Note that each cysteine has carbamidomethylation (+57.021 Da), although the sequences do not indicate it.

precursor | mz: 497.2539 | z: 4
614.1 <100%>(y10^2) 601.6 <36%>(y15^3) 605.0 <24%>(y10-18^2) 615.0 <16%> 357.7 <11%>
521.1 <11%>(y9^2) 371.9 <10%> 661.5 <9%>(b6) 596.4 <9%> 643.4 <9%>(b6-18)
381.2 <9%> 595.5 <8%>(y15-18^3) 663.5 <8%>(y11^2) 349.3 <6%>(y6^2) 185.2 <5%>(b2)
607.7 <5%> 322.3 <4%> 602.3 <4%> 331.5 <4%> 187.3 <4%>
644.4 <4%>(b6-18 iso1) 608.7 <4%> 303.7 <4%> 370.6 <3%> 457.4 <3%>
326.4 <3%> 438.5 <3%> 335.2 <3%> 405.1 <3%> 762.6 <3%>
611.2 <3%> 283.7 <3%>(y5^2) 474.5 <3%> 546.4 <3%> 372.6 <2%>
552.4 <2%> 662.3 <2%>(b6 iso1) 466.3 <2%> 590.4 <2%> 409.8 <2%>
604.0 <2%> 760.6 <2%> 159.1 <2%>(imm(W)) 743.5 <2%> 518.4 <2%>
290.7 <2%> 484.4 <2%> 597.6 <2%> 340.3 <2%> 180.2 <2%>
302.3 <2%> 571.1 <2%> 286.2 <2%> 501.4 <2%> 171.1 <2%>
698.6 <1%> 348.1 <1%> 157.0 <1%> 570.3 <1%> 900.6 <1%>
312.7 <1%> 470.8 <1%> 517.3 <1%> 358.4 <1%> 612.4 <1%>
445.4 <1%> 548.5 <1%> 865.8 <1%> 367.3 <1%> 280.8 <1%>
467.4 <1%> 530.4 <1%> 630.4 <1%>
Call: ALTTNCVWTIEMKPGHK - 0.99
Molecular formula: C87H140N24O25S2; Monoisotopic mass: 1984.9863 Da; Error: +0.1 ppm; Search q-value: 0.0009; Residues the ladder does not order: A1-L2, T3-C6, T9-E11, K13-K17

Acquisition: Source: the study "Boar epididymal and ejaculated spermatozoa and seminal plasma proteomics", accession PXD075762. The sample originates from Sus scrofa domesticus. Sample conditions: strain: Pietrain; material: ejaculated spermatozoa; health: mature fertile; fraction: gel band 16; extract: SDS extraction, SDS-PAGE in-gel tryptic digest. Cleaved with trypsin. Note that the data were acquired on LTQ Orbitrap Velos with CID fragmentation. Low-resolution MS/MS; allow 0.5 m/z on fragment masses.